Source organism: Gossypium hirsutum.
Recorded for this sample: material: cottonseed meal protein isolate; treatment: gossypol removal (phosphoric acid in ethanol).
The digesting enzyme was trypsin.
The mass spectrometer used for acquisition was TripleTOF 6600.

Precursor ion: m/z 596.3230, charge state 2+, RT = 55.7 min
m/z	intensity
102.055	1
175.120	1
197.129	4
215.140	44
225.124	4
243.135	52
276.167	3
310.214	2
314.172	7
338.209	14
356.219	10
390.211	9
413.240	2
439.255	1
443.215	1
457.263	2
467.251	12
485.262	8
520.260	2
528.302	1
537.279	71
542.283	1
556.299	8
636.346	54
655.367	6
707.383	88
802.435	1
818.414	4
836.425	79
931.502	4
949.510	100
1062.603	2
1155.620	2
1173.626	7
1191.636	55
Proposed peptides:
- EILEAVFNTR (almost certain, 99%)
Mods: none | Chemical formula: C53H86N14O17 | Calculated monoisotopic mass: 1190.6295 Da | Explained intensity: 97% | Observed mass: 1190.631 Da | Residues the ladder does not order: none
Identified fragments:
y1 175.12
y2 276.17
y3 390.21
y4 537.28
y5 636.35
y6 707.38
y7 836.43
y8 949.51
y9 1062.60
b2 243.14
b3 356.22
b4 485.26
b5 556.30
b6 655.37
b7 802.44
y7-H2O 818.41
y8-H2O 931.50
b2-H2O 225.12
b3-H2O 338.21
b4-H2O 467.25
a1 102.06
a2 215.14
a4 457.26
a5 528.30
precursor 1191.64
internal LEA 314.17
internal LEAV 413.24